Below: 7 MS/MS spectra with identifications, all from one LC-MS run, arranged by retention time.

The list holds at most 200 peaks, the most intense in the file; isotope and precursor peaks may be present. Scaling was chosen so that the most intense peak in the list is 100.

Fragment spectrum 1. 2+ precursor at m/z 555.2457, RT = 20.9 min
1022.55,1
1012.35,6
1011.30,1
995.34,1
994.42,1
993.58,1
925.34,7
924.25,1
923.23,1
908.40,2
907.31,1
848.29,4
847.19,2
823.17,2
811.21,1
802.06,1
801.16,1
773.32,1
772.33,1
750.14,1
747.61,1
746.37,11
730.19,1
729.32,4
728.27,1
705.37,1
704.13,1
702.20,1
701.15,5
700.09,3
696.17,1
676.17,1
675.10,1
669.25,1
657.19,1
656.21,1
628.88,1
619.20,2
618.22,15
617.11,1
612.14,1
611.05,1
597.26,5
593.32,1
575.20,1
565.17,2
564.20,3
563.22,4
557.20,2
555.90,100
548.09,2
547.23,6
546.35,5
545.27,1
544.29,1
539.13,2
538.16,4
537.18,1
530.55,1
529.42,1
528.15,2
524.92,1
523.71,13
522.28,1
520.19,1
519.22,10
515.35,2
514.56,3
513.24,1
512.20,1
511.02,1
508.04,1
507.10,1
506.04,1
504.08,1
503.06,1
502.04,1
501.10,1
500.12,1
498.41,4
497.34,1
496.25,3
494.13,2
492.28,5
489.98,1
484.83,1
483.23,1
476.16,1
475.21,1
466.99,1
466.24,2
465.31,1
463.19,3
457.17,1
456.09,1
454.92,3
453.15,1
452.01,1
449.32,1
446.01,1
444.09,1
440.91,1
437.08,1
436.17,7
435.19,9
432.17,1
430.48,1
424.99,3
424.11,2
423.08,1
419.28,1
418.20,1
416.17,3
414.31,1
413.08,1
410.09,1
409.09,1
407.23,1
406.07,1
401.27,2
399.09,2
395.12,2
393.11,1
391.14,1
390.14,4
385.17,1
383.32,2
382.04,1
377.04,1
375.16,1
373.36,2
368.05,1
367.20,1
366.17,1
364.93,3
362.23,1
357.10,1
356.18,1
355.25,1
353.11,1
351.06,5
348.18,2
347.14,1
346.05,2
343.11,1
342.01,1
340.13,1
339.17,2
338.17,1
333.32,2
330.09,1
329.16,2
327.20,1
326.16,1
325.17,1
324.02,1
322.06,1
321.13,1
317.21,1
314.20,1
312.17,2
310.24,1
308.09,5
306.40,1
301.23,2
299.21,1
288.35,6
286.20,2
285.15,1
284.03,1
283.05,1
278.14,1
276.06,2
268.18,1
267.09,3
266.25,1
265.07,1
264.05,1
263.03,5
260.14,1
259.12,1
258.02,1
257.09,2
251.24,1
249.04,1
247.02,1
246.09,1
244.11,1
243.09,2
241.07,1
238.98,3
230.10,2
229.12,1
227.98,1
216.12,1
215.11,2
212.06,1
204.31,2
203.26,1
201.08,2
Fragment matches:
263.03: b2
338.17: y2
351.06: y5(2+)
410.09: b3
435.19: y3
546.35: p-H2O(2+)
547.23: b4
548.09: b4+i
563.22: y4
772.33: b6
773.32: b6+i
847.19: y6
994.42: y7
Peptide: DM(+15.99)FHQPYR
How sure: 90%
Precursor error: +0.7 ppm; Organism: Bacillus subtilis; Residues the ladder does not order: Y7-R8

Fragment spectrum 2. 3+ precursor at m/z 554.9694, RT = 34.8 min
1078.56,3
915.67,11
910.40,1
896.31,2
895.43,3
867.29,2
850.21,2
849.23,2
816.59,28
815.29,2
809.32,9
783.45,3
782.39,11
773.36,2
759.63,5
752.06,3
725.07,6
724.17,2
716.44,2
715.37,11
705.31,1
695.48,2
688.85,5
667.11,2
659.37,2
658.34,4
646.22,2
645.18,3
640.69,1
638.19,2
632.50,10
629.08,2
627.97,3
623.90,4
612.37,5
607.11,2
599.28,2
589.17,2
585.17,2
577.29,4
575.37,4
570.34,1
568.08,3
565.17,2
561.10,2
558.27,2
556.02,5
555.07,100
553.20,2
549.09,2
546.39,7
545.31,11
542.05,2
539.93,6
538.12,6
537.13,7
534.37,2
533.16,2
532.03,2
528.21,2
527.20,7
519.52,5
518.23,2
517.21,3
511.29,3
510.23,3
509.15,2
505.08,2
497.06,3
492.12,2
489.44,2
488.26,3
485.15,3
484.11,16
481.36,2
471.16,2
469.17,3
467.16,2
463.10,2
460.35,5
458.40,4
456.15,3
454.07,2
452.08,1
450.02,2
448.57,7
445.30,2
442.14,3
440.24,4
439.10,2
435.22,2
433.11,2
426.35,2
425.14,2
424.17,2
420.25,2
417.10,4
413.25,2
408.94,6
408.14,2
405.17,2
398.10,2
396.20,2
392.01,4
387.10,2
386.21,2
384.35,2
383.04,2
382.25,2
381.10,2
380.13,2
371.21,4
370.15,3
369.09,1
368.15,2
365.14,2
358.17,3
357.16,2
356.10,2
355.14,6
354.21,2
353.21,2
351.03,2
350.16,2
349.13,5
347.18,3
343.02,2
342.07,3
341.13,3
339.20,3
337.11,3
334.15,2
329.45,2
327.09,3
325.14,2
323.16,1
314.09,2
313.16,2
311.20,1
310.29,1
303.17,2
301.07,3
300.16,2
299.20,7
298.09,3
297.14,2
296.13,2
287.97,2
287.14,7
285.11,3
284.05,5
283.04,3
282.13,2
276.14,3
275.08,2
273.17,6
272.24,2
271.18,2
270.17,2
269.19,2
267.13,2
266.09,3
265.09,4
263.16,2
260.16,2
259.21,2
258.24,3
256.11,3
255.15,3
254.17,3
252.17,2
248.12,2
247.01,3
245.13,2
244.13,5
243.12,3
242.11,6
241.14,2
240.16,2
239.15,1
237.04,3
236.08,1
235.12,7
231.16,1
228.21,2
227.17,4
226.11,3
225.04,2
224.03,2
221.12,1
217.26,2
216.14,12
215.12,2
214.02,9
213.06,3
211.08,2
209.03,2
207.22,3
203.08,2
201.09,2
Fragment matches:
216.14: b2
269.19: b3-H2O
270.17: b3-NH3
287.14: b3
303.17: y2
382.25: b4-H2O
408.94: y8(2+)
458.40: y9(2+)
488.26: y4
539.93: y10(2+)
545.31: y5
575.37: y11(2+)
632.50: y12(2+)
658.34: y6
659.37: y6+i
715.37: y7
716.44: y7+i
816.59: y8
915.67: y9
1078.56: y10
Peptide: TNALNAYVTGIGANKR
How sure: 99%
Precursor error: +0.9 ppm; Organism: Bacillus subtilis; Residues the ladder does not order: T1-N2, A13-N14, K15-R16

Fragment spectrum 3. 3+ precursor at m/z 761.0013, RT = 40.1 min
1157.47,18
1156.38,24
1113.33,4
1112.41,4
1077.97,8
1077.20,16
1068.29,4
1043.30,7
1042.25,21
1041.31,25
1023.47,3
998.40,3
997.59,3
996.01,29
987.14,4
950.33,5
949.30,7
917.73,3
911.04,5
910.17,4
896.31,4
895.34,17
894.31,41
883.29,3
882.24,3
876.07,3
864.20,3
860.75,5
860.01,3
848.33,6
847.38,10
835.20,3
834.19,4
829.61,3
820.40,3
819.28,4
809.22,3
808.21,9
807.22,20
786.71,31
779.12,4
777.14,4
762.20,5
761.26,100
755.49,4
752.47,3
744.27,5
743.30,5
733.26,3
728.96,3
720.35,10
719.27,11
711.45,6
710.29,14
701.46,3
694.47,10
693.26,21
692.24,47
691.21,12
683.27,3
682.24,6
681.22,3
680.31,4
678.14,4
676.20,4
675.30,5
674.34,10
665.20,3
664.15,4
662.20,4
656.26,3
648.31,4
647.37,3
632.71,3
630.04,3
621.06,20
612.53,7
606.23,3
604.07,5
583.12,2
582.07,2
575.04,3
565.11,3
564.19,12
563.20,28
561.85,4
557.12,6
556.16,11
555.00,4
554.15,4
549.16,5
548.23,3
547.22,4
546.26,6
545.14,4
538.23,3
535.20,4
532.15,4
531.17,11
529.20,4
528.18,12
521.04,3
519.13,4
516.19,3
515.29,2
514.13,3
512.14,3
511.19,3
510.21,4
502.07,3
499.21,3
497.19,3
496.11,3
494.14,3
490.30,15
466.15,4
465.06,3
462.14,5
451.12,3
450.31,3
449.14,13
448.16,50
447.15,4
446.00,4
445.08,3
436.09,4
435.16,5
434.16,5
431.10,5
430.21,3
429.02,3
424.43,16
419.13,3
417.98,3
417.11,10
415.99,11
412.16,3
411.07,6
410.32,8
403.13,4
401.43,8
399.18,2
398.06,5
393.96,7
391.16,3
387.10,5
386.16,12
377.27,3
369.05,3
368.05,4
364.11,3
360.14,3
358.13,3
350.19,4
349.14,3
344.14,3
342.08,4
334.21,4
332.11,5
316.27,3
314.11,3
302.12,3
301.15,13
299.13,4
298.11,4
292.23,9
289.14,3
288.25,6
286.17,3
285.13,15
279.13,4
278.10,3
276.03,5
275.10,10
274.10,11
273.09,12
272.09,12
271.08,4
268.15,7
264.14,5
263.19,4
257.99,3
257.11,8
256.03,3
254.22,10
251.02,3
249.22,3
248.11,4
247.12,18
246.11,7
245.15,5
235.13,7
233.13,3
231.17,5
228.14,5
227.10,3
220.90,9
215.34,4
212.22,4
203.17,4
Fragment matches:
264.14: a2
271.08: y2-NH3
288.25: y2
332.11: b3-NH3
349.14: b3
424.43: b7(2+)
431.10: y3-NH3
434.16: a4
448.16: y3
449.14: y3+i
462.14: b4
545.14: y4-H2O
563.20: y4
564.19: y4+i
621.06: b10(2+)
692.24: y5
710.29: b6
711.45: b6+i
786.71: y12(2+)
807.22: y6
808.21: y6+i
847.38: b7
848.33: b7+i
894.31: y7
895.34: y7+i
1041.31: y8
1042.25: y8+i
1077.20: y17(2+)
1156.38: y9
1157.47: y9+i
Peptide: KYGLTFHYDDFSDEDC(+57.02)LR
How sure: 99%
Precursor error: +1.2 ppm; Organism: Bacillus subtilis; Residues the ladder does not order: Y2-G3, T5-F6, Y8-D9, L17-R18

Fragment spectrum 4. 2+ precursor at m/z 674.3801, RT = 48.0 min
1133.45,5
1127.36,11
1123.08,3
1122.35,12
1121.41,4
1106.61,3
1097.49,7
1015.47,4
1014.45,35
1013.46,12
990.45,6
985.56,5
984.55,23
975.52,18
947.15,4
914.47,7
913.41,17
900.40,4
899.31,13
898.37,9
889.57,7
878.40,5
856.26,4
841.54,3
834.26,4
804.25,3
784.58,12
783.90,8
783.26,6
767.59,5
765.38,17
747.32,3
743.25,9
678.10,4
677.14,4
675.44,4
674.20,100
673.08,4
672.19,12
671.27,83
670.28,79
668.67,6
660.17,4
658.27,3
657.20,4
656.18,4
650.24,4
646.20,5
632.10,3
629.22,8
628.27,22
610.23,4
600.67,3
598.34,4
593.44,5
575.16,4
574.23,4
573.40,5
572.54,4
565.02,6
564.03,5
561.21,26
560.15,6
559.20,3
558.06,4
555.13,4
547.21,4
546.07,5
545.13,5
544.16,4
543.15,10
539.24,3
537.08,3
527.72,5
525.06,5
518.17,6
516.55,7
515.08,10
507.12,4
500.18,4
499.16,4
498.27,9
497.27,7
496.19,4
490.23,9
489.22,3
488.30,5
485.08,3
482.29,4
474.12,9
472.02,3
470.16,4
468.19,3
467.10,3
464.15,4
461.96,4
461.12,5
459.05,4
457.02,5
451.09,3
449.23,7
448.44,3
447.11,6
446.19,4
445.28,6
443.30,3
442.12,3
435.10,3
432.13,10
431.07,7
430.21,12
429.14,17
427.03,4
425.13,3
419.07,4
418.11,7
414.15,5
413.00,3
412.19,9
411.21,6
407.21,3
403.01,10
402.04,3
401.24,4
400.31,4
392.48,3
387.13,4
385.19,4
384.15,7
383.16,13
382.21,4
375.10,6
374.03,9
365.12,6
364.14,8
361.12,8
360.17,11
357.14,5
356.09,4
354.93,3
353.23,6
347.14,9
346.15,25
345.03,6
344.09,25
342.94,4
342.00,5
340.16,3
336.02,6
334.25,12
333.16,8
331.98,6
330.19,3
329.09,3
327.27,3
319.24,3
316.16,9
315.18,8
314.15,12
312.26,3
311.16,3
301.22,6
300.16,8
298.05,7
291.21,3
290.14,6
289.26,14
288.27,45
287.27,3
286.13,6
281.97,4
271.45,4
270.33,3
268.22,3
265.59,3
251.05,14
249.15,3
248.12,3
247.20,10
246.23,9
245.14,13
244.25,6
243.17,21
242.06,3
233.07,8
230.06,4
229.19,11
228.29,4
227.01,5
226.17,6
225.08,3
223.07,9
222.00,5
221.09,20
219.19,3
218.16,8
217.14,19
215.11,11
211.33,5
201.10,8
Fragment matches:
223.07: a2
233.07: b2-H2O
251.05: b2
346.15: b3-H2O
364.14: b3
435.10: b4
474.12: b5-H2O
628.27: y6
629.22: y6+i
743.25: y7
913.41: y9
914.47: y9+i
984.55: y10
985.56: y10+i
1097.49: y11
Peptide: YSIAGLDPIATVK
How sure: 90%
Precursor error: +0.8 ppm; Organism: Bacillus subtilis; Residues the ladder does not order: Y1-S2, G5-L6, P8-K13

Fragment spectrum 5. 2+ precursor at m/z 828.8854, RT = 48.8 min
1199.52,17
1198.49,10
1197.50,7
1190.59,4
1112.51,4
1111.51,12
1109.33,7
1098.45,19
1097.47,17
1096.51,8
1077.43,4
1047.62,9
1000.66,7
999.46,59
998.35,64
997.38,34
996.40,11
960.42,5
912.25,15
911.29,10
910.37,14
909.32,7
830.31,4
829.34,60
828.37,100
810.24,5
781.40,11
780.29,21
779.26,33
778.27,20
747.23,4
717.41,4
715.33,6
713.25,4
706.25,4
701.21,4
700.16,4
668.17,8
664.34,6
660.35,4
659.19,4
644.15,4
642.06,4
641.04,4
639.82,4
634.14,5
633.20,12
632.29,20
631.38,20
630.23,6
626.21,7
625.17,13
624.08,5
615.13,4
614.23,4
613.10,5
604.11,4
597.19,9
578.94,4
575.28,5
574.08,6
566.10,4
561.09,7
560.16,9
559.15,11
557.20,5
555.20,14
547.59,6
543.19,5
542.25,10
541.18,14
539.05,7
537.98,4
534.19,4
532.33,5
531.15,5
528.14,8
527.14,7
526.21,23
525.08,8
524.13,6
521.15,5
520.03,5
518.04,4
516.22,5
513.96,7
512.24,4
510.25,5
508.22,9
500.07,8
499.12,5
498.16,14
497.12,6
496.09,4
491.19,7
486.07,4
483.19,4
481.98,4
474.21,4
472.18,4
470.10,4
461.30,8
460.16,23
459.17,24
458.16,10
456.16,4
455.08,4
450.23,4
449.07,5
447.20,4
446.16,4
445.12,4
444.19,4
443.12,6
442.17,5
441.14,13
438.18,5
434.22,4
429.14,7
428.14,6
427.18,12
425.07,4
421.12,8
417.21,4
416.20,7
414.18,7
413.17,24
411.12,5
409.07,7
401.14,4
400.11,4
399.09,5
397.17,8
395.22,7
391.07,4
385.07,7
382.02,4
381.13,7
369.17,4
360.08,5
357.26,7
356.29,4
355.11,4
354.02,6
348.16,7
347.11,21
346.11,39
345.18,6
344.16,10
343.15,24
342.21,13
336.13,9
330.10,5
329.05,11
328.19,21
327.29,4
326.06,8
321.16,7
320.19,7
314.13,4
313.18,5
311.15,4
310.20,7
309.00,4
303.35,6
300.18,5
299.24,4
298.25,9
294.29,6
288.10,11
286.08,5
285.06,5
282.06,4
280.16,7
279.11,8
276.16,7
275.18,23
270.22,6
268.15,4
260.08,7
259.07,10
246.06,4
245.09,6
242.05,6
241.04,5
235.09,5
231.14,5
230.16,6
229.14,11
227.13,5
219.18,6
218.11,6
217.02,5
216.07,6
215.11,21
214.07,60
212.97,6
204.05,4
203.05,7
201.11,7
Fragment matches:
241.04: b2-H2O
259.07: b2
294.29: y2
342.21: b3-H2O
360.08: b3
441.14: y3
528.14: b4-H2O
555.20: y4
668.17: y5
909.32: y7
1111.51: y9
1112.51: y9+i
1198.49: b10-H2O
1199.52: b10-NH3
Peptide: EETWSDQILNFM(+15.99)K
How sure: 90%
Precursor error: +3.7 ppm; Organism: Bacillus subtilis; Residues the ladder does not order: S5-D6, Q7-I8, M12-K13

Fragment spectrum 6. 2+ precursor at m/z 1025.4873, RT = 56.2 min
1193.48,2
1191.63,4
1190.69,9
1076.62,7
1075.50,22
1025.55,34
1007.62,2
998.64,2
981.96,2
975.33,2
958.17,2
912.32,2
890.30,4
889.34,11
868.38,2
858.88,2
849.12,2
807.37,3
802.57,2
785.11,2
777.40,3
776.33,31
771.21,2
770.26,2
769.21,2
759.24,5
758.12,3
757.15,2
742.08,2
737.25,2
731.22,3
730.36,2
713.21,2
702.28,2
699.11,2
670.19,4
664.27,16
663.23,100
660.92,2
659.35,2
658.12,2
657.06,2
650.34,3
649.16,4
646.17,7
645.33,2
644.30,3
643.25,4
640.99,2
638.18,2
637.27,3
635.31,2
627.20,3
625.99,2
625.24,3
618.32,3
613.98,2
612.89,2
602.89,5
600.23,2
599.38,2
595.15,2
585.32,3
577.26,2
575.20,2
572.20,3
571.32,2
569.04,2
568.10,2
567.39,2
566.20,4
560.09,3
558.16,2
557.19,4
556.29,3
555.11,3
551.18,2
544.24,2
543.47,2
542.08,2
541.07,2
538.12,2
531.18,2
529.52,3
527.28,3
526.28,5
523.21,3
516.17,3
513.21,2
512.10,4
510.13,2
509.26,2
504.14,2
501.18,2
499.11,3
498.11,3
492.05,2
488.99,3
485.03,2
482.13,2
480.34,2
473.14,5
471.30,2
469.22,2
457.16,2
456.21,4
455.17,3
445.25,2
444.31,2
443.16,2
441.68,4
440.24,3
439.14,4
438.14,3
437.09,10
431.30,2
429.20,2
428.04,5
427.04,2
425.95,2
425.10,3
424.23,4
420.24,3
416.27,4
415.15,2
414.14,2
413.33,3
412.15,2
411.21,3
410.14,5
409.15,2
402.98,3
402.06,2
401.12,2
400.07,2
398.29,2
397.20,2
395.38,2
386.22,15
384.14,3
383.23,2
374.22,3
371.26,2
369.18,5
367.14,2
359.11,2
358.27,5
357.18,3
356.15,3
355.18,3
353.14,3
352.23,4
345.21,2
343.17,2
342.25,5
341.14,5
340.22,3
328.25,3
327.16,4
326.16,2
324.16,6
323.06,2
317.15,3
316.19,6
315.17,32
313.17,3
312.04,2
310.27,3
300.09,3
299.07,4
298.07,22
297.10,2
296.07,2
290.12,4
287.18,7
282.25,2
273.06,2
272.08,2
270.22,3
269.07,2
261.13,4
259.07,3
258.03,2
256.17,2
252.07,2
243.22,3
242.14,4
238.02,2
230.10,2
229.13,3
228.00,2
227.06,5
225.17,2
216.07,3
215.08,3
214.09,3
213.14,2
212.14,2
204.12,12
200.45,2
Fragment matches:
272.08: y2-H2O
273.06: y2-NH3
290.12: y2
297.10: b2-H2O
298.07: b2-NH3
315.17: b2
369.18: b3-NH3
386.22: b3
437.09: y3
438.14: y3+i
455.17: b4-H2O
456.21: b4-NH3
473.14: b4
516.17: a5
566.20: y4
567.39: y4+i
663.23: y5
664.27: y5+i
759.24: b7
776.33: y6
777.40: y6+i
889.34: y7
890.30: y7+i
975.33: b9
1075.50: y8
1076.62: y8+i
1190.69: y9
1191.63: y9+i
Peptide: WQASASQTDWLLPEFDR
How sure: 99%
Precursor error: +0.4 ppm; Organism: Bacillus subtilis; Residues the ladder does not order: W1-Q2, A5-Q7, D16-R17

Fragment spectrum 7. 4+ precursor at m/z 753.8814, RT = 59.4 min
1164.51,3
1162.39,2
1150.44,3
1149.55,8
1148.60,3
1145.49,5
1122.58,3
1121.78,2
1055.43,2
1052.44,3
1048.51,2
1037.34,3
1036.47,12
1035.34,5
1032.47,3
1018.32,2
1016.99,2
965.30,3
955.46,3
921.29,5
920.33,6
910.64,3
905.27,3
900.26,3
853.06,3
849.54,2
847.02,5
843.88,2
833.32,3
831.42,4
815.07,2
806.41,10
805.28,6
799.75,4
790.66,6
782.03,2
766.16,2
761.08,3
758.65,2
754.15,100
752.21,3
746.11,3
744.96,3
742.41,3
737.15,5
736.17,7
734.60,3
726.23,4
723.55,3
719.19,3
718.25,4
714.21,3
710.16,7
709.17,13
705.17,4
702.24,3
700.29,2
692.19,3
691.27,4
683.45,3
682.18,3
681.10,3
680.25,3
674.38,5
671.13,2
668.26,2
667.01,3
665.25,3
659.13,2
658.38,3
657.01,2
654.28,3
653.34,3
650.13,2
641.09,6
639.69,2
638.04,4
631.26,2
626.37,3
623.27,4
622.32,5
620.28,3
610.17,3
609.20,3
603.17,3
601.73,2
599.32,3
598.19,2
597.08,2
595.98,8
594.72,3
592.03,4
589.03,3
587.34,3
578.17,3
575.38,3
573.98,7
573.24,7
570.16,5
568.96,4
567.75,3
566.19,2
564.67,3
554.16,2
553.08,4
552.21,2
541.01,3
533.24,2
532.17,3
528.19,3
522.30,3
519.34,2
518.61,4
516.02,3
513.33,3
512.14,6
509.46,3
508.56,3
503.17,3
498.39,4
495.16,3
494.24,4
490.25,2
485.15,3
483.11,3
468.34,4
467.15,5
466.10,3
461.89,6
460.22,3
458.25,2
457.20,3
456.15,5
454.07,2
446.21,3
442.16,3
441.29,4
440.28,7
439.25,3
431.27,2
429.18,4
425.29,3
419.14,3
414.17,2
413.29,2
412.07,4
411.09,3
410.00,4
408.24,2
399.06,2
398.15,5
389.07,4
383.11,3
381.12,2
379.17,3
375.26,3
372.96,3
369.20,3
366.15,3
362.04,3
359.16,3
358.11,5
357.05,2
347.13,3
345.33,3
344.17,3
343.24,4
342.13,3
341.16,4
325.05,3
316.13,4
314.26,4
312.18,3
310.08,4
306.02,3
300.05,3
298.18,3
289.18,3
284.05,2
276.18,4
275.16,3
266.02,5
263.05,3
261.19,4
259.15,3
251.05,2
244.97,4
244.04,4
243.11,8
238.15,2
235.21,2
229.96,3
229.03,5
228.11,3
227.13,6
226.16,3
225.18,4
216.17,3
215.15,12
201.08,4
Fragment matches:
215.15: a2 or b4(2+)
243.11: b2
300.05: b3
306.02: y2
419.14: y3
429.18: b4
532.17: y4
718.25: y5
736.17: y13(2+)
799.75: b15(2+)
805.28: y6
849.54: b16(2+)
920.33: y7
955.46: b8
1048.51: y8
1145.49: y9
Peptide: ELGEELHFVQNSTGGVLGPQDSWLLMR
How sure: 90%
Precursor error: +5.1 ppm; Organism: Bacillus subtilis; Residues the ladder does not order: E1-L2, E5-F8, V9-G14, L17-G18, M26-R27

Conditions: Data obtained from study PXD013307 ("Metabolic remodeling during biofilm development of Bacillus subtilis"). The biological material was derived from Bacillus subtilis subsp. subtilis NCIB 3610 = ATCC 6051 = DSM 10. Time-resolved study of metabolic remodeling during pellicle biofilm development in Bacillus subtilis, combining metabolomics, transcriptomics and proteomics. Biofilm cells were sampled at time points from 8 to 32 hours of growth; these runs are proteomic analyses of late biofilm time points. Cell pellets lysed in 6 M guanidine HCl with heating, methanol precipitation, reduction/alkylation (TCEP/CAA) in urea, overnight trypsin digestion, Strata-X desalting; peptides analysed by nanoLC-MS/MS on Orbitrap instruments. Conditions of this sample: strain: NCIB 3610; material: pellicle biofilm cells; time: 28 h. Protease for the digest: trypsin. Fragmentation was carried out by HCD. Low-resolution MS/MS; allow 0.5 m/z on fragment masses.